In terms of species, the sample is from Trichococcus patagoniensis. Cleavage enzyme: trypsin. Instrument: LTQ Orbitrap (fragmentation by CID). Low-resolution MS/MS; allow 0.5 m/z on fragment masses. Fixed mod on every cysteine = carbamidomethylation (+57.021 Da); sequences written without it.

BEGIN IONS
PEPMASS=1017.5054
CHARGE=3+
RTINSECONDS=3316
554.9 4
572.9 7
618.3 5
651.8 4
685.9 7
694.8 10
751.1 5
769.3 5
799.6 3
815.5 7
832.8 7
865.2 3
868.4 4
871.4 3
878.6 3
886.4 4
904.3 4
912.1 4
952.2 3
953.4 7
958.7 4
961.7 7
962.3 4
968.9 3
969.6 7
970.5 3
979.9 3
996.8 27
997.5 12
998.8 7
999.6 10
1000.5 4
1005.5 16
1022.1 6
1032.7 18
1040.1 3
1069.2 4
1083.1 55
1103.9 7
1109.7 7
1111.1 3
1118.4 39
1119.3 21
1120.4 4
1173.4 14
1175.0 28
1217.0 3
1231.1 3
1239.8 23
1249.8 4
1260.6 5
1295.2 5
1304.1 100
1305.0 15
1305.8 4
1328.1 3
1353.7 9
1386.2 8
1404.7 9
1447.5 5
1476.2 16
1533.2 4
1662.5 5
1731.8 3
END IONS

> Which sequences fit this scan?
VGSTVEEIATAAEQYLSKPTEDLENEAR
Reliability: 0.99
Runners-up: none found

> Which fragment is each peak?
{"618.3": "y(5)+", "694.8": "y(12)++", "832.8": "y(14)++", "868.4": "b(9)-H2O+", "886.4": "b(9)+", "996.8": "y(17)++", "1032.7": "y(18)++", "1083.1": "y(19)++", "1118.4": "y(20)++", "1173.4": "y(10)+", "1175.0": "y(21)++", "1217.0": "b(23)++", "1239.8": "y(22)++", "1304.1": "y(23)++", "1353.7": "y(24)++", "1476.2": "y(27)++", "1731.8": "b(17)-H2O+"}

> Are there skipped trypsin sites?
Missed cleavages: none.

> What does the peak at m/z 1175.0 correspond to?
Peak at m/z 1175.0, assigned y(21)++: the last 21 residues (IATAAEQYLSKPTEDLENEAR), charge 2+.

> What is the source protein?
Flotillin (C8U37_10422, A0A2T5INH4), residues 112 to 139.